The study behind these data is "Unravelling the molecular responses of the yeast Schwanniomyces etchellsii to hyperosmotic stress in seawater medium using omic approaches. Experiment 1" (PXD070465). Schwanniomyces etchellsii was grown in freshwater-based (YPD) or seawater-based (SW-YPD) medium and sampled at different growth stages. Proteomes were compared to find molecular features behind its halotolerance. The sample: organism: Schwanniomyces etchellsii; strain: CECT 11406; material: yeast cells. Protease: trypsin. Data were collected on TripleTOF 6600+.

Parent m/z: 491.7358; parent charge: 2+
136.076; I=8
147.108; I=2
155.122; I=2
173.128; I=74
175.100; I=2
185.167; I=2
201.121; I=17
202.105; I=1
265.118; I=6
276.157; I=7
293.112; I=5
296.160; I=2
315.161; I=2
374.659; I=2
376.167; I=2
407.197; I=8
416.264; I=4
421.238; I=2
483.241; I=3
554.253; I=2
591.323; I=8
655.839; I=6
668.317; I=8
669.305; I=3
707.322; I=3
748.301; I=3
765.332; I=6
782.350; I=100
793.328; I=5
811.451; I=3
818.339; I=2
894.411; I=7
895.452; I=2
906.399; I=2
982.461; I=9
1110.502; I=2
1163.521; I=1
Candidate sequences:
#1 SLNNFMEK	99%
Modifications: none; Monoisotopic mass: 981.4590 Da; Mass error: -2.0 ppm; Intensity explained: 74%; Backbone bonds with an ion: 6 of 7; Observed mass: 981.457 Da
Peak annotations:
136.076; I=8 [?]
147.108; I=2 [?]
155.122; I=2 [?]
173.128; I=74 [a2]
175.100; I=2 [?]
185.167; I=2 [?]
201.121; I=17 [b2]
202.105; I=1 [?]
265.118; I=6 [?]
276.157; I=7 [y2]
293.112; I=5 [?]
296.160; I=2 [?]
315.161; I=2 [b3]
374.659; I=2 [?]
376.167; I=2 [?]
407.197; I=8 [y3]
416.264; I=4 [?]
421.238; I=2 [?]
483.241; I=3 [?]
554.253; I=2 [y4]
591.323; I=8 [?]
655.839; I=6 [?]
668.317; I=8 [y5]
669.305; I=3 [?]
707.322; I=3 [b6]
748.301; I=3 [?]
765.332; I=6 [y6-NH3]
782.350; I=100 [y6]
793.328; I=5 [?]
811.451; I=3 [?]
818.339; I=2 [b7-H2O]
894.411; I=7 [?]
895.452; I=2 [y7]
906.399; I=2 [?]
982.461; I=9 [precursor]
1110.502; I=2 [?]
1163.521; I=1 [?]